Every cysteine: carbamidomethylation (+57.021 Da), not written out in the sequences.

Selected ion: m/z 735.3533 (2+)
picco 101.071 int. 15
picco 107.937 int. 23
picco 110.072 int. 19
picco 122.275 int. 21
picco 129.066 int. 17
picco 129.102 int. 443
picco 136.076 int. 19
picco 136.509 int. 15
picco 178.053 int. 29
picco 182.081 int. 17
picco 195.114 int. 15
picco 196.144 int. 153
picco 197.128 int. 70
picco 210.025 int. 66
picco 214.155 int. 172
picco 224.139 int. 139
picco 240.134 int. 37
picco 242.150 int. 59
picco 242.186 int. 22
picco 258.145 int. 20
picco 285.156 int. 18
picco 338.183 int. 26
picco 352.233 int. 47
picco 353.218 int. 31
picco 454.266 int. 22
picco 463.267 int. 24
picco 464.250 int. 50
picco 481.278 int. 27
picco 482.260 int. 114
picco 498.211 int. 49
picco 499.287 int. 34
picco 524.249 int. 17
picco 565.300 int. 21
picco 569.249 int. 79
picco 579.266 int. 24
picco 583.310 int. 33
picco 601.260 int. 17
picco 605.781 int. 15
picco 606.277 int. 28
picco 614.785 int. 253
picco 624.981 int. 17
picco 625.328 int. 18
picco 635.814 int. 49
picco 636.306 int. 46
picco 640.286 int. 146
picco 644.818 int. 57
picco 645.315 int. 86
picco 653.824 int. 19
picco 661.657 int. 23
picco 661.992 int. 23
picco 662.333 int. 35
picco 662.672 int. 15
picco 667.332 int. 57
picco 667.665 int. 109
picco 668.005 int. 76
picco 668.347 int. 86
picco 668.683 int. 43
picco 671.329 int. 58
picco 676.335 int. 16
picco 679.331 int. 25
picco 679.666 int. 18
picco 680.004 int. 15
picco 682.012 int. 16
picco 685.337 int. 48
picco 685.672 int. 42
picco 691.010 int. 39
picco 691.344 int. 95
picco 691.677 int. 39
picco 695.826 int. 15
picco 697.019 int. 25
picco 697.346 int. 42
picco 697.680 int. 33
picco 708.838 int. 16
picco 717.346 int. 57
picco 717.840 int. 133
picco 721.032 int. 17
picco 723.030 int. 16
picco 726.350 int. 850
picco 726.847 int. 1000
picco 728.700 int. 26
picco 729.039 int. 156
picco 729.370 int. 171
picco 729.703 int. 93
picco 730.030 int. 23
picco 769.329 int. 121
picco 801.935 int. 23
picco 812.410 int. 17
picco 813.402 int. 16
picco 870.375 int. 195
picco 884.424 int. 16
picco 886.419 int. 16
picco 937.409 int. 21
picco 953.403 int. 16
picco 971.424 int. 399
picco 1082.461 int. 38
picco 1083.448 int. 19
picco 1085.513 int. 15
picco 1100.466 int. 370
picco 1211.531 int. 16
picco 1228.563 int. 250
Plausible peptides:
- QLKETTEAACRY (99%)
Mods: only the fixed ones; Error: -4.1 ppm; Explained intensity: 63%; Bond coverage: 11 of 11; Protein: Glutathione S-transferase kappa 1 (GSTK1, Q9Y2Q3); Protein's organism: Homo sapiens; Observed mass: 1468.692 Da; Specificity: one end was not made by the enzyme; Order taken from the database: none
Assigned peaks:
y1 182.081
y2 338.183
y3 498.211
y4 569.249
y5 640.286
y6 769.329
y7 870.375
y8 971.424
y9 1100.466
y10 1228.563
y10(2+) 614.785
y11(2+) 671.329
b2 242.150
b4 499.287
b11(2+) 644.818
y9-H2O 1082.461
y9-NH3 1083.448
y10-NH3 1211.531
y10-H2O(2+) 605.781
y10-NH3(2+) 606.277
b2-H2O 224.139
b3-H2O 352.233
b3-NH3 353.218
b4-H2O 481.278
b4-NH3 482.260
b5-NH3 583.310
b7-H2O 812.410
b7-NH3 813.402
b11-H2O(2+) 635.814
b11-NH3(2+) 636.306
a1 101.071
a2 214.155
precursor-H2O(2+) 726.350
precursor-NH3(2+) 726.847
internal-KE-H2O 240.134
internal-LK 242.186
internal-KE 258.145
imm. Y 136.076
b11(2+) isotope 645.315

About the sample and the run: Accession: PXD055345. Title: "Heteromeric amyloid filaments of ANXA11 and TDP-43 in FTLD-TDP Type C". Sampled organism(s): Homo sapiens. Experimental condition: material: prefrontal cortex, sarkosyl-insoluble filament extract; clinical group: FTLD-TDP type C; extract: sarkosyl-insoluble, chymotrypsin digest; fraction: 1. Digest: chymotrypsin. The instrument was Q Exactive Plus, and the fragmentation method was HCD.